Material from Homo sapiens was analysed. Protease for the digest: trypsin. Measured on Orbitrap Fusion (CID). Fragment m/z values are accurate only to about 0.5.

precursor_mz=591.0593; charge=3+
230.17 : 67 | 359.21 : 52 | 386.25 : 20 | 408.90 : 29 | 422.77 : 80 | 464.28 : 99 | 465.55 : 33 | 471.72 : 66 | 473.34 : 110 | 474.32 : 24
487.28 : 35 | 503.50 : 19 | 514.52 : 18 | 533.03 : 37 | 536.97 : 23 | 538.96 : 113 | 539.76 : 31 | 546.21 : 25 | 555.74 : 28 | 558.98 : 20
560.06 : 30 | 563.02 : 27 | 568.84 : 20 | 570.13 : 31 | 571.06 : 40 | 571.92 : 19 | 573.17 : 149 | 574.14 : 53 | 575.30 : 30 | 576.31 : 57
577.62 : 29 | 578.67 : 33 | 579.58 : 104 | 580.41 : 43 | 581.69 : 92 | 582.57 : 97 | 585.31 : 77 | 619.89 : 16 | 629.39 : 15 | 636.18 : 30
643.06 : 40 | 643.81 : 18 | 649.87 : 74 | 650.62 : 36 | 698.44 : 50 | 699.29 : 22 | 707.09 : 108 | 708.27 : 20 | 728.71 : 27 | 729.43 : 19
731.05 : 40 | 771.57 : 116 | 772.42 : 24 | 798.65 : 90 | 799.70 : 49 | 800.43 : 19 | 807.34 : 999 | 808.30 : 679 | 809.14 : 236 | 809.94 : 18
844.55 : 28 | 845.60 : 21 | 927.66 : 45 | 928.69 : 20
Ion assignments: 473.34 [y2 +PK(tmt)], 927.66 [y4 +PK(tmt)], 464.28 [y4++], 643.06 [y5++ +K(tmt)], 707.09 [y6++ +Q], 359.21 [b1 +(tmt)-E], 487.28 [b2 +Q], 844.55 [b3 +K(tmt)], 422.77 [b3++], 474.32 [y2 M+1], 928.69 [y4 M+1]
Candidate sequences:
- (tmt)-EQK(tmt)PK(tmt)PK(tmt) - strong
Monoisotopic mass: 1770.1539 Da
Mass error: +1.2 ppm
Intensity explained: 14%
Bonds covered: 4 of 6
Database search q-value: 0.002
Source protein: Death-inducer obliterator 1 (DIDO1, Q9BTC0)
Residues: 434-440
Precursor neutral mass: 1770.156 Da
Residues whose order the peaks leave open: P4-K5, P6-K7